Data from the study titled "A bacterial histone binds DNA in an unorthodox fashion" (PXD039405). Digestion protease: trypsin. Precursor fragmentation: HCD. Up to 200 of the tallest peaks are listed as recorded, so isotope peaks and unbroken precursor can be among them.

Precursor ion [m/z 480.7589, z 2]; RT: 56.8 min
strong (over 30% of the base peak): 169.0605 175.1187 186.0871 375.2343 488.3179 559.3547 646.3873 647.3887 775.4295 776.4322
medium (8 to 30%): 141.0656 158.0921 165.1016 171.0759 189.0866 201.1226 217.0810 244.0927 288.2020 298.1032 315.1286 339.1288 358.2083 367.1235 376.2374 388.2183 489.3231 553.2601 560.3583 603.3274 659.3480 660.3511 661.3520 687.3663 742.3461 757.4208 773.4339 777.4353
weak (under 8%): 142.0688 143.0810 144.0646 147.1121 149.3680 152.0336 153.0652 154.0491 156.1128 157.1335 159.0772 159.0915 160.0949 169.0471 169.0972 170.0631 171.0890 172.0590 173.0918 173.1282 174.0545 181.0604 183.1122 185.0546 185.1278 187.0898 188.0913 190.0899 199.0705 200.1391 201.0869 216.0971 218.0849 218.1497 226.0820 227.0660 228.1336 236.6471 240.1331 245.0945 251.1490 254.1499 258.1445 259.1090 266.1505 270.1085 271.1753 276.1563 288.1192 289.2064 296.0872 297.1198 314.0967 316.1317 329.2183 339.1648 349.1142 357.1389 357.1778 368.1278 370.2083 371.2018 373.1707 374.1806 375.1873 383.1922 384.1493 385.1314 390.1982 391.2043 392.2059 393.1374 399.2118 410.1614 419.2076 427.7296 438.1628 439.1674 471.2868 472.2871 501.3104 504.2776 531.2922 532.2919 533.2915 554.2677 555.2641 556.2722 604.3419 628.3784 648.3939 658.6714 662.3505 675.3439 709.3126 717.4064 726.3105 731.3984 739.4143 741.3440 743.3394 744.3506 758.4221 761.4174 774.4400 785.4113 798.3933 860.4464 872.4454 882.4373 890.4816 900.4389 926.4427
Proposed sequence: ANESAISLR
Estimated probability: 99%
Molecular formula: C39H69N13O15; Intensity explained: 70%; Cleavages seen: 7 of 8; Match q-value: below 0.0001; Organism: Bdellovibrio bacteriovorus; Measured neutral mass: 959.503 Da; Order not fixed by the main ion series: A1-N2
Annotated peaks:
- int. SA-H2O, 141.0656
- int. SA-H2O M+1, 142.0688
- int. AI-CO, 157.1335
- a2, 158.0921
- int. SA, 159.0772
- b2-NH3, 169.0605
- b2-NH3 M+1, 170.0631
- int. IS-CO, 173.1282
- y1, 175.1187
- int. IS-H2O, 183.1122
- int. AI, 185.1278
- b2, 186.0871
- b2 M+1, 187.0898
- b2 M+2, 188.0913
- int. ES-CO, 189.0866
- int. ES-CO M+1, 190.0899
- int. ES-H2O, 199.0705
- int. IS, 201.1226
- int. NE-CO, 216.0971
- int. ES, 217.0810
- int. ES M+1, 218.0849
- int. NE-H2O, 226.0820
- int. NE, 244.0927
- int. NE M+1, 245.0945
- int. ESA-H2O, 270.1085
- y2-NH3, 271.1753
- int. ESA, 288.1192
- y2, 288.2020
- y2 M+1, 289.2064
- b3-H2O, 297.1198
- b3-NH3, 298.1032
- b3, 315.1286
- b3 M+1, 316.1317
- y3-NH3, 358.2083
- y3, 375.2343
- y3 M+1, 376.2374
- b4-H2O, 384.1493
- b4-NH3, 385.1314
- y7^2+, 388.2183
- y4-NH3, 471.2868
- y4, 488.3179
- y4 M+1, 489.3231
- y5, 559.3547
- y5 M+1, 560.3583
- y6-H2O, 628.3784
- y6, 646.3873
- y6 M+1, 647.3887
- y6 M+2, 648.3939
- y7-H2O, 757.4208
- y7-H2O M+1, 758.4221
- y7, 775.4295
- y7 M+1, 776.4322
- y7 M+2, 777.4353
- y8-NH3, 872.4454